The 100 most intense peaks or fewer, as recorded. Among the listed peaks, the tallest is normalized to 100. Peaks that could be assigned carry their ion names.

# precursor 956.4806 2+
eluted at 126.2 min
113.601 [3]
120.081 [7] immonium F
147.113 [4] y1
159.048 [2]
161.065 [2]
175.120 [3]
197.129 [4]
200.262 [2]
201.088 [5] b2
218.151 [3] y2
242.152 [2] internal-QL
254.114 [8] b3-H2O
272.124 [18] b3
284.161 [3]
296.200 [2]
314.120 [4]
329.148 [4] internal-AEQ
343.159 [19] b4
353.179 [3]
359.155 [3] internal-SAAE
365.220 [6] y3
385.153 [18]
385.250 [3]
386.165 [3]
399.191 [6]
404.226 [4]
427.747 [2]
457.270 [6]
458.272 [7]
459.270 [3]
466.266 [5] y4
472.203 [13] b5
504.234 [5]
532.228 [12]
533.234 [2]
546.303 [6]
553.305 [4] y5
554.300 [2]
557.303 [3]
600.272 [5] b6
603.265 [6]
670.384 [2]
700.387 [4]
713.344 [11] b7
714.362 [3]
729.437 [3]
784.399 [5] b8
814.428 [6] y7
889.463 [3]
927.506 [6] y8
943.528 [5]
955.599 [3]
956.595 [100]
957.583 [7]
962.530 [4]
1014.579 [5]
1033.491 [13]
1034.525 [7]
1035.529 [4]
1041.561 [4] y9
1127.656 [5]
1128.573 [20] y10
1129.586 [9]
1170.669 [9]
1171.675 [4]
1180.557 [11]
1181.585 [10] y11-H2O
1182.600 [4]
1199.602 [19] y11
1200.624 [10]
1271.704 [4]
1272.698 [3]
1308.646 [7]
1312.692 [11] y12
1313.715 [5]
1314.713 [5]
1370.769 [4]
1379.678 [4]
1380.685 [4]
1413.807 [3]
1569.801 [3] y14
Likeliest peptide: [+42.0106]-ASAAEQLASNLNFSTFAK
Match confidence: 99%
Could also be: none close
Molecular formula: C84H130N22O29
Intensity explained: 35%
Bond coverage: 15 of 17
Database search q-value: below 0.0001
Stretches of unproven order: A1-S2, N12-F13

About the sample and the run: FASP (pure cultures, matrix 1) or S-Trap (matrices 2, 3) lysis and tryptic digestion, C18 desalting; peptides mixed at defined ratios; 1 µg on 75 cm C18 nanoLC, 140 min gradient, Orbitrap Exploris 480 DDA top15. Proteins were cut into peptides with trypsin. Spectra were acquired by HCD fragmentation; the instrument was Orbitrap Exploris 480.